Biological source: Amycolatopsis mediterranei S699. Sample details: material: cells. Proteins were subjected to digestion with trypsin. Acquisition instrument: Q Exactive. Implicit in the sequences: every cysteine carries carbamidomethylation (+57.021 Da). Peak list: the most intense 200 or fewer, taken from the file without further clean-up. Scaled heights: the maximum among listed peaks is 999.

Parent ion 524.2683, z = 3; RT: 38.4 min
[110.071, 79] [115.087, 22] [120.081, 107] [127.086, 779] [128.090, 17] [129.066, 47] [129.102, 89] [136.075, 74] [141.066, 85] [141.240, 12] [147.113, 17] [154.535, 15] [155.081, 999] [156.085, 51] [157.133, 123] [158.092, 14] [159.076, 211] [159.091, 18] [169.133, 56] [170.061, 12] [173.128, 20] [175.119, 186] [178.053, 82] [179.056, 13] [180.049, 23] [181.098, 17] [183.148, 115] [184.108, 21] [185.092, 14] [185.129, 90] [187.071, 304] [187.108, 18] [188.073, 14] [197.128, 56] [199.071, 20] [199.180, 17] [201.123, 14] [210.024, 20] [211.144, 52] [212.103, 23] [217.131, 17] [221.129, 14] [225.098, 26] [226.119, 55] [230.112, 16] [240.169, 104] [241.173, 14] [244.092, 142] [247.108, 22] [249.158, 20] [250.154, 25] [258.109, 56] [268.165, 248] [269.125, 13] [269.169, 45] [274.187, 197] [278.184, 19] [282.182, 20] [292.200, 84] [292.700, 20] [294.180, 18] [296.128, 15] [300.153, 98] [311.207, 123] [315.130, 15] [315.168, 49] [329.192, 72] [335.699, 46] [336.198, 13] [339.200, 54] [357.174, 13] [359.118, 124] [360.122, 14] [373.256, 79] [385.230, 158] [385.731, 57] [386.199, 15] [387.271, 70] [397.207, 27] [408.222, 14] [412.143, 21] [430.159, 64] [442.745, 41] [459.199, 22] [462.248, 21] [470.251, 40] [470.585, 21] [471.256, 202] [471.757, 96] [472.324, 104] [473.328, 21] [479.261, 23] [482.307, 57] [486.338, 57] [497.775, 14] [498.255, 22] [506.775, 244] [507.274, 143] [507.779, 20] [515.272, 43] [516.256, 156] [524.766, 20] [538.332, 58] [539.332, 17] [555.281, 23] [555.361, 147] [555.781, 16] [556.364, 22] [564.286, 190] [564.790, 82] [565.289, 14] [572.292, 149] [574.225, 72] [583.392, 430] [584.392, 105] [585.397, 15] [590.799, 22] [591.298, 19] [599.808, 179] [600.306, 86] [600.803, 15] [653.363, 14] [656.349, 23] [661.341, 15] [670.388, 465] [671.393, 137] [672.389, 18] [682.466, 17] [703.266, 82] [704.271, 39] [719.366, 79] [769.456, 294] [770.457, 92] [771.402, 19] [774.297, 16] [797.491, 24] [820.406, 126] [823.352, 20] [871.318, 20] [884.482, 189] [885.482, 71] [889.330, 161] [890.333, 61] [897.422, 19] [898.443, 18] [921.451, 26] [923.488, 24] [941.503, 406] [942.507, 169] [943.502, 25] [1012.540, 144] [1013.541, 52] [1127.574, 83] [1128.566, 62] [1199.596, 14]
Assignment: HSAYDEADVPVIVR (0.99)
Mods: none; Formula: C69H107N19O23; Calculated monoisotopic mass: 1569.7787 Da; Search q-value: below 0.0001
What each peak is:
175.119: y1
274.187: y2
387.271: y3
486.338: y4
583.392: y5
292.200: y5++
682.466: y6
797.491: y7
225.098: b2
459.199: b4
574.225: b5
703.266: b6
774.297: b7
889.330: b8
158.092: y1-NH3
871.318: b8-H2O
110.071: imm(H)
136.075: imm(Y)
292.700: y5++ isotope
584.392: y5 isotope
585.397: y5 2nd isotope
704.271: b6 isotope
890.333: b8 isotope
Another precursor seems to contribute: QTTFGWGPR (2+), giving b2 230.112, y3 329.192, y4 515.272, y5 572.292, y6 719.366, y7 820.406, y8 921.451